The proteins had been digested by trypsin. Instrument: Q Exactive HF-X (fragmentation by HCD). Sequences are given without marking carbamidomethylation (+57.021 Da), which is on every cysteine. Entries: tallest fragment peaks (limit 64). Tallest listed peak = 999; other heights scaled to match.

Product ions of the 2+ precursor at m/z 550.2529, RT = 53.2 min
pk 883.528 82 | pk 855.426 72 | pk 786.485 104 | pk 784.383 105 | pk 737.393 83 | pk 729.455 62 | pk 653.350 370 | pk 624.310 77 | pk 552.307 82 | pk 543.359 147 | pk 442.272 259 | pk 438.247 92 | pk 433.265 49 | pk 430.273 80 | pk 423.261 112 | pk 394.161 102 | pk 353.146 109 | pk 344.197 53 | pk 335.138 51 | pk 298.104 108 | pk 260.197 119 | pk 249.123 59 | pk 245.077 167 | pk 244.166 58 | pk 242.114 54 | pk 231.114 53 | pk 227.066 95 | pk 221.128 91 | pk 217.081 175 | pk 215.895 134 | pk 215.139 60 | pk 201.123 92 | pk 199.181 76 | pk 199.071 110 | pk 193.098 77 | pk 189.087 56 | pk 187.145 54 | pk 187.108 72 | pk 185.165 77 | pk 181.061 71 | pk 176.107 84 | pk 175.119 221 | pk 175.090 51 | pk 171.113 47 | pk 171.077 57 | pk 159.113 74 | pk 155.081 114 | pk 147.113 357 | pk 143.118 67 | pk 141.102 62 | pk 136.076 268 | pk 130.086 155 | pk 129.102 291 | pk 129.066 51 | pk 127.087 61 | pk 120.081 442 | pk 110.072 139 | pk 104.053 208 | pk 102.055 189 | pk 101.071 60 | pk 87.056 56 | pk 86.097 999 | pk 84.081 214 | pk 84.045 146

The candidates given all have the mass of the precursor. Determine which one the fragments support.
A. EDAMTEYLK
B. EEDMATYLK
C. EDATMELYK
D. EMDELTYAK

(A)

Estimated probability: 0.99
Explained peaks: 147.113 y1, 260.197 y2, 423.261 y3, 552.307 y4, 653.350 y5, 784.383 y6, 855.426 y7, 245.077 b2, 129.102 y1-H2O, 130.086 y1-NH3, 227.066 b2-H2O, 298.104 b3-H2O, 102.055 a1, 217.081 a2, 394.161 internal-TEY, 84.045 immonium E-H2O, 84.081 immonium K-NH3, 86.097 immonium L/I, 104.053 immonium M, 136.076 immonium Y